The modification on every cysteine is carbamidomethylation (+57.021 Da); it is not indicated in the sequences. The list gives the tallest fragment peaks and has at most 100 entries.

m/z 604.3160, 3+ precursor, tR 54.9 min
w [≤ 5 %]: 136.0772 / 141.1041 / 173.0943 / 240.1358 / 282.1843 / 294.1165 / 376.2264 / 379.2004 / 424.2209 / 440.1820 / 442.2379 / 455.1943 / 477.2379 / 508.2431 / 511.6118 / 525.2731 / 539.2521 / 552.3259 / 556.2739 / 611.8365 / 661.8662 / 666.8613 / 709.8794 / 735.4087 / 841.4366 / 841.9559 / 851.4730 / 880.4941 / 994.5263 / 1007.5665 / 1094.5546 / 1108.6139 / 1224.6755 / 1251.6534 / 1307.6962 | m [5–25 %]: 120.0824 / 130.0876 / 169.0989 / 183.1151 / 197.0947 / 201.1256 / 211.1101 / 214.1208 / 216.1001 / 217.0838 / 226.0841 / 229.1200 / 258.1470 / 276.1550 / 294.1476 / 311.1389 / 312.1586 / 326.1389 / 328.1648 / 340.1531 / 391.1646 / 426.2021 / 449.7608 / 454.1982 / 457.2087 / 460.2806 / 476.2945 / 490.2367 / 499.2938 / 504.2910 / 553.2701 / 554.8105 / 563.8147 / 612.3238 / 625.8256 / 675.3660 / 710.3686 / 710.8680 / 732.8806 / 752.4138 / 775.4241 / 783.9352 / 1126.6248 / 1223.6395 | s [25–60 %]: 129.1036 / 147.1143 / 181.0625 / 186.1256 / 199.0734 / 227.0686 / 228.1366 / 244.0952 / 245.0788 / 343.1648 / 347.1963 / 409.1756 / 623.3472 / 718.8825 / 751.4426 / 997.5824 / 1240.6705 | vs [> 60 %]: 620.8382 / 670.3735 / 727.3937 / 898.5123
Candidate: EDLNVNEVFKYLAEK, 0.99
Formula: C82H127N19O27
Calculated monoisotopic mass: 1809.9149 Da
Mass error: +6.2 ppm
Matched intensity: 77%
Backbone bonds with an ion: 13 of 14
Source protein: Ras-related protein Rab-23 (RAB23, Q9ULC3)
Species: Homo sapiens
Neutral mass: 1809.926 Da
Ions assigned: [(620.8382, "y(10)(2+)"), (727.3937, "y(12)(2+)"), (670.3735, "y(11)(2+)"), (898.5123, "y(7)"), (623.3472, "y(5)"), (718.8825, "y(12)-NH3(2+)"), (343.1648, "int DLN"), (245.0788, "b(2)"), (227.0686, "b(2)-H2O"), (186.1256, "int NV-CO"), (347.1963, "y(3)"), (228.1366, "int LN"), (129.1036, "y(1)-H2O"), (997.5824, "y(8)"), (1240.6705, "y(10)"), (244.0952, "int NE"), (147.1143, "y(1)"), (751.4426, "y(6)"), (214.1208, "int NV"), (783.9352, "y(13)(2+)"), (460.2806, "y(4)"), (276.1550, "y(2)"), (1126.6248, "y(9)"), (258.1470, "y(2)-H2O"), (201.1256, "int DL-CO"), (217.0838, "a(2)"), (340.1531, "b(3)-H2O"), (454.1982, "b(4)-H2O"), (732.8806, "b(12)(2+)"), (130.0876, "y(1)-NH3"), (553.2701, "b(5)-H2O"), (563.8147, "y(9)(2+)"), (612.3238, "y(10)-NH3(2+)"), (554.8105, "y(9)-H2O(2+)"), (490.2367, "int NEVF"), (449.7608, "y(7)(2+)"), (457.2087, "int NVNE"), (499.2938, "y(8)(2+)"), (775.4241, "y(13)-NH3(2+)"), (1223.6395, "y(10)-NH3"), (120.0824, "immonium F"), (216.1001, "int NE-CO"), (229.1200, "int DL"), (226.0841, "int NE-H2O"), (328.1648, "int NVN"), (476.2945, "int KYLA"), (136.0772, "immonium Y"), (661.8662, "y(11)-NH3(2+)"), (880.4941, "y(7)-H2O"), (611.8365, "y(10)-H2O(2+)"), (552.3259, "int FKYL"), (1108.6139, "y(9)-H2O"), (477.2379, "int YLAE"), (376.2264, "y(6)(2+)")]

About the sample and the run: Sample origin: Homo sapiens. Cleavage enzyme: trypsin. How were the ions fragmented? By HCD.